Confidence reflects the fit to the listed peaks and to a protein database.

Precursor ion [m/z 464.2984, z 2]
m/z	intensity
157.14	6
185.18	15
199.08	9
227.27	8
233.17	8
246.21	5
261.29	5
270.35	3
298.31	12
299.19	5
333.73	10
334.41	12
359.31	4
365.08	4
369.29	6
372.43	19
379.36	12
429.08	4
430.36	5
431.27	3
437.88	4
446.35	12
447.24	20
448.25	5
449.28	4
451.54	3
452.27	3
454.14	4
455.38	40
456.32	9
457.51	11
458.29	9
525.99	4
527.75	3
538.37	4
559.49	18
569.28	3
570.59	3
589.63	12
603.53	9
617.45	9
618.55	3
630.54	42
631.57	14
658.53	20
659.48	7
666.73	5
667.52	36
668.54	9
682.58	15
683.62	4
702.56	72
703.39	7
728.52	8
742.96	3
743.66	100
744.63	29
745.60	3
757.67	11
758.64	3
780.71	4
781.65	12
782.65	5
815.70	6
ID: ALLAEIAVK (prob. 0.99)
Formula: C43H78N10O12 | Theoretical neutral mass: 926.5801 Da | Cleavages seen: 6 of 8 | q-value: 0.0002 | Order not shown by the fragments: A1-L2, I6-A7
Identified fragments: 185.18 = b2 | 246.21 = y2 | 270.35 = a3 | 298.31 = b3 | 369.29 = b4 | 372.43 = y7^2 | 430.36 = y4 | 455.38 = p-H2O^2 | 559.49 = y5 | 630.54 = y6 | 631.57 = y6 isotope | 682.58 = b7 | 683.62 = b7 isotope | 743.66 = y7 | 744.63 = y7 isotope | 781.65 = b8 | 782.65 = b8 isotope

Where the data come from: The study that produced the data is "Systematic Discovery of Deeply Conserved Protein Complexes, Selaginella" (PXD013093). The sample was prepared from Selaginella moellendorffii. Protease used: trypsin. Instrument: Orbitrap Fusion Lumos. Expect fragment mass errors of up to 0.5 m/z.